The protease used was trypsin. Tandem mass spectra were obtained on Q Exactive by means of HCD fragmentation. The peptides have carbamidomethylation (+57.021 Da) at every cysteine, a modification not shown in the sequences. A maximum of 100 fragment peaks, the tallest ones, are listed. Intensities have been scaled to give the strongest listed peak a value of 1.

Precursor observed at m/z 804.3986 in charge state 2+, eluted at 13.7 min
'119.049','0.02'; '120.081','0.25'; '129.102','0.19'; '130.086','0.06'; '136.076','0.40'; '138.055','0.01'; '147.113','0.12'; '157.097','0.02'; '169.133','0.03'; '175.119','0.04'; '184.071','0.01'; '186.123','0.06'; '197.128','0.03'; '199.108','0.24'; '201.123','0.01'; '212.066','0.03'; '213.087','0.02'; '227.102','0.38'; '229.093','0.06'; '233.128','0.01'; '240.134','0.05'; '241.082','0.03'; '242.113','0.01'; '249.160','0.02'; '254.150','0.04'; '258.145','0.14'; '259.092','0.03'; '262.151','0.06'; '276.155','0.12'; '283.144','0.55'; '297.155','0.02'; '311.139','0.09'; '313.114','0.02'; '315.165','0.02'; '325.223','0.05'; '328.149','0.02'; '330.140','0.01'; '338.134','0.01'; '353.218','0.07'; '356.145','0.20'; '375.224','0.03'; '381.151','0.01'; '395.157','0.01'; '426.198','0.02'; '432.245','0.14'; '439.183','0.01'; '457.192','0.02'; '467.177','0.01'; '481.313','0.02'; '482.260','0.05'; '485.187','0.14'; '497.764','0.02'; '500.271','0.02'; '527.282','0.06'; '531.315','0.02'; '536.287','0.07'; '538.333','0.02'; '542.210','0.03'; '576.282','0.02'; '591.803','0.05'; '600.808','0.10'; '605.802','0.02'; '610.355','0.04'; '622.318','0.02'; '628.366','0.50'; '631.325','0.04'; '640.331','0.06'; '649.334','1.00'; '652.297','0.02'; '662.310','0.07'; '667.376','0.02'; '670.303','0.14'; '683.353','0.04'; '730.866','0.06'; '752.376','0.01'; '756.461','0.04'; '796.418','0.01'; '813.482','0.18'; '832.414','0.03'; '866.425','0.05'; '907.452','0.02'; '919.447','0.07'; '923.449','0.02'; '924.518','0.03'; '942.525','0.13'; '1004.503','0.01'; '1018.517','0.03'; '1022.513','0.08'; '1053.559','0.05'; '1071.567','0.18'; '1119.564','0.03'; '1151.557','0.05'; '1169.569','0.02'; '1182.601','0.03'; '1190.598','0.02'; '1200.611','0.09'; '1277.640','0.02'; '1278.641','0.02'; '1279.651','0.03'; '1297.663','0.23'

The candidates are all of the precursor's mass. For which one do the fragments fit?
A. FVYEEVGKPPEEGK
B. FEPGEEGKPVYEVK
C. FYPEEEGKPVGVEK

C, sequence FYPEEEGKPVGVEK. Matched b and y ions by option: 2 for A, 3 for B and 17 for C.

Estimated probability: 90%
Interpreted peaks:
- 649.334: y12^2
- 283.144: a2
- 628.366: y6
- 136.076: immonium Y
- 227.102: internal PE
- 120.081: immonium F
- 199.108: internal PE-28
- 1297.663: y12
- 356.145: internal PEE
- 129.102: y1-18
- 813.482: y8
- 1071.567: y10
- 670.303: internal PEEEGK
- 485.187: internal PEEE
- 432.245: y4
- 258.145: y2-18
- 942.525: y9
- 276.155: y2
- 147.113: y1
- 600.808: y11^2
- 1200.611: y11
- 311.139: b2
- 353.218: internal PVGV
- 536.287: y10^2
- 730.866: y13^2
- 640.331: y12-18^2
- 130.086: y1-17
- 186.123: internal GK
- 527.282: y10-18^2
- 482.260: internal PVGVE
- 325.223: internal KPV
- 591.803: y11-18^2
- 1053.559: y10-18
- 756.461: y7
- 254.150: internal PVG
- 610.355: y6-18
- 259.092: internal EE
- 924.518: y9-18
- 169.133: internal PV-28
- 241.082: internal EE-18
- 1182.601: y11-18
- 542.210: internal PEEEG
- 375.224: y3
- 197.128: internal PV
- 1279.651: y12-18
- 157.097: internal VG
- 531.315: y5
- 315.165: internal EGK
- 297.155: internal EGK-18
- 338.134: internal PEE-18